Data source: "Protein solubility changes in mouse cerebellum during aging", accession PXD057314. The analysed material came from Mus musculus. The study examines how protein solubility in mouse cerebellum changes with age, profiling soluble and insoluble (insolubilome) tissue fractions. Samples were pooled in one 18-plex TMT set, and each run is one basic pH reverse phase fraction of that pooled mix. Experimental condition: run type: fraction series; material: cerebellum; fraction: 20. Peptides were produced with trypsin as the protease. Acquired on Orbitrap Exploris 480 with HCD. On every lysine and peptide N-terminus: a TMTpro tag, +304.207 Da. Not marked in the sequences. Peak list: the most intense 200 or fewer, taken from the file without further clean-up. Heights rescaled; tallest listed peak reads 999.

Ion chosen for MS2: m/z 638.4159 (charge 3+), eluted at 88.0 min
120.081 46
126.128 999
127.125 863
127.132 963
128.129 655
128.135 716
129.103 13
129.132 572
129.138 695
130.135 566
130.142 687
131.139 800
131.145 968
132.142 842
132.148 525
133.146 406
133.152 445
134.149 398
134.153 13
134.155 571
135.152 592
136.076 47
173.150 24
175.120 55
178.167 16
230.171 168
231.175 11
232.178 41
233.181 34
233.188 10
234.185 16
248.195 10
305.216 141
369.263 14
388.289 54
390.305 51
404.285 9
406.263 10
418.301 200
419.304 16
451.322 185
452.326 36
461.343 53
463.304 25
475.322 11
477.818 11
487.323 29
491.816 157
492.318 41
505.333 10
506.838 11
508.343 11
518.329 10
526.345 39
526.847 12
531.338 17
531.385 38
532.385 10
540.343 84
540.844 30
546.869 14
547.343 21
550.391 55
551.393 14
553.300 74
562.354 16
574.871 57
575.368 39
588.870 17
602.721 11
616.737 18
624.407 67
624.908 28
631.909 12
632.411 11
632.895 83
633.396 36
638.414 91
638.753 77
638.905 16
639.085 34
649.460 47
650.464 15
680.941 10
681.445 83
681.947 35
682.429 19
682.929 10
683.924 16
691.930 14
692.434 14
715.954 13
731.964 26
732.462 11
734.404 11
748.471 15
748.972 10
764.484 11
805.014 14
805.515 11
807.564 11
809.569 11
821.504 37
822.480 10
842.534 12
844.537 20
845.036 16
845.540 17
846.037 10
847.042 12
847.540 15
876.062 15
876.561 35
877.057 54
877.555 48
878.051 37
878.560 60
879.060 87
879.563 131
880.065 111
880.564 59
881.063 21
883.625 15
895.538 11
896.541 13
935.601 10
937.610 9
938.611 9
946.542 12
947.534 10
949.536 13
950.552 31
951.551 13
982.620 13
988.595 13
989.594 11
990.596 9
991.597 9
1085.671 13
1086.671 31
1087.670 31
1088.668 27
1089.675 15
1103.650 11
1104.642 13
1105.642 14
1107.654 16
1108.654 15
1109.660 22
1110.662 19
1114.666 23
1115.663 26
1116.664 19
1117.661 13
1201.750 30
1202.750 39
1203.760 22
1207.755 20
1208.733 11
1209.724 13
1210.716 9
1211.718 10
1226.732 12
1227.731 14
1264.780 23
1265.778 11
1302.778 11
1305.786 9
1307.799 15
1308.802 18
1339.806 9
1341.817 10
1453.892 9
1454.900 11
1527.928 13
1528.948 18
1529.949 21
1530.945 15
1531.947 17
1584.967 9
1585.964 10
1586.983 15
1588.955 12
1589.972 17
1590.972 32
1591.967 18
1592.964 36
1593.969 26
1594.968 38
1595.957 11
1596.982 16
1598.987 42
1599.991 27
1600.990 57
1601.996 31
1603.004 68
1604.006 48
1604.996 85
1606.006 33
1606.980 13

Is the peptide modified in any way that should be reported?
Nope.

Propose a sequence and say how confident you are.
LIKEGDVVK
Match confidence: near certain

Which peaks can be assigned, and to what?
126.128,tag reporter
127.125,tag reporter
127.132,tag reporter
128.129,tag reporter
128.135,tag reporter
129.132,tag reporter
129.138,tag reporter
130.135,tag reporter
130.142,tag reporter
131.139,tag reporter
131.145,tag reporter
132.142,tag reporter
132.148,tag reporter
133.146,tag reporter
133.152,tag reporter
134.149,tag reporter
134.153,tag reporter
134.155,tag reporter
135.152,tag reporter
305.216,whole tag
390.305,a1
418.301,b1
419.304,b1 13C
451.322,y1
452.326,y1 13C
531.385,b2
532.385,b2 13C
546.869,b4^2+
550.391,y2
551.393,y2 13C
632.895,b6^2+
633.396,b6^2+ 13C
638.414,parent^3+
638.753,parent^3+ 13C
639.085,parent^3+ 13C2
649.460,y3
650.464,y3 13C
682.429,b7^2+
682.929,b7^2+ 13C
691.930,y7^2+
692.434,y7^2+ 13C
731.964,b8^2+
732.462,IKEG internal
734.404,KEGD internal
748.471,y8^2+
748.972,y8^2+ 13C
764.484,y4
821.504,y5
950.552,y6
951.551,y6 13C
1264.780,b6
1265.778,b6 13C

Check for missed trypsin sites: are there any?
Missed cleavages: 1; C-terminal to K3.

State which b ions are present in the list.
b1, b2, b4, b6, b7 and b8.

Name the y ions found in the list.
y1, y2, y3, y4, y5, y6, y7 and y8.